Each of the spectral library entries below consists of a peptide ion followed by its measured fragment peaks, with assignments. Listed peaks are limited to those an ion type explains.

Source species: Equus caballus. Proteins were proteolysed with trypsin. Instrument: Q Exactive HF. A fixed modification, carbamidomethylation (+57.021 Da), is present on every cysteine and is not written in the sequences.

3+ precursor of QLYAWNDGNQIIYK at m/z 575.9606
130.087; 280 (y1-NH3)
136.076; 999 (imm. Y)
147.113; 493 (y1)
159.092; 981 (imm. W)
207.113; 83 (internal YA-CO)
214.155; 142 (a2)
224.139; 147 (b2-H2O)
230.079; 40 (internal ND)
235.108; 47 (internal YA)
242.150; 151 (b2)
310.177; 549 (y2)
387.203; 131 (b3-H2O)
388.187; 150 (b3-NH3)
405.215; 139 (b3)
423.261; 155 (y3)
458.241; 182 (b4-H2O)
476.252; 81 (b4)
536.345; 57 (y4)
644.320; 45 (b5-H2O)
647.377; 45 (y5-NH3)
Certainty: 99%